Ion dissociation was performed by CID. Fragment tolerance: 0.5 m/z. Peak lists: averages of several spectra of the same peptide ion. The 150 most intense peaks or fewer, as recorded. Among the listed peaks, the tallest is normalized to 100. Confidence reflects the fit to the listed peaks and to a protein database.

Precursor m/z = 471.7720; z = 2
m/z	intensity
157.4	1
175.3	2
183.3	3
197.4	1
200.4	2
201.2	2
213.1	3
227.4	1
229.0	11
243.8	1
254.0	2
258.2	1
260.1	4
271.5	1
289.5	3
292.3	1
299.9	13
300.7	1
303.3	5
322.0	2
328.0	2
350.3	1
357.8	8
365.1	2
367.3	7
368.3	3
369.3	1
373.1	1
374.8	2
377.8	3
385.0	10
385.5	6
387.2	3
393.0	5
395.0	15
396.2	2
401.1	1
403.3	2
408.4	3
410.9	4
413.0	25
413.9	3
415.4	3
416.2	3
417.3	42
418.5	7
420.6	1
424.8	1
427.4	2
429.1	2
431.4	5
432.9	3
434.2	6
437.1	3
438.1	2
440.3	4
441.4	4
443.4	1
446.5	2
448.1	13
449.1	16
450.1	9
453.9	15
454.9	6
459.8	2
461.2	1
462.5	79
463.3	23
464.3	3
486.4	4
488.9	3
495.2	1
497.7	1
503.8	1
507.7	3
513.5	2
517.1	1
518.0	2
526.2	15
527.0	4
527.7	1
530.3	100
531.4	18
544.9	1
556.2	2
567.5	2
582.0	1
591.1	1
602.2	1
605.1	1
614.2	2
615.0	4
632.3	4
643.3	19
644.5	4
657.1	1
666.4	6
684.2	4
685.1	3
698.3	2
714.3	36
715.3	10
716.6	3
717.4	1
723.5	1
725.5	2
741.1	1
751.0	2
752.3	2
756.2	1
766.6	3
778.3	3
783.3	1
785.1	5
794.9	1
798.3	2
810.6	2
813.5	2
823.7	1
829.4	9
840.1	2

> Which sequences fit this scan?
1. IDAIINQR (confidence 98%)

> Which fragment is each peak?
b_2 (229.0); b_3 (299.9); y_6^2 (357.8); b_4-H2O (395.0); b_4 (413.0); b_4 isotope (413.9); y_3 (417.3); p-H2O^2 (462.5); b_5 (526.2); y_4 (530.3); y_4 isotope (531.4); y_5 (643.3); y_6 (714.3); y_6 isotope (715.3); y_7 (829.4)

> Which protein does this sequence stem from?
ATP synthase subunit alpha (atpA, P0ABB0), residues 180 to 187.

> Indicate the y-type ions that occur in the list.
y3, y4, y5, y6 and y7.

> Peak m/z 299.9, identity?
For m/z 299.9, the assignment is b_3: the first 3 residues (IDA), charge 1+.

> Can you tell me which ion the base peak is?
The peak at m/z 530.3 is the ion y_4, which here means the last 4 residues (INQR), charge 1+.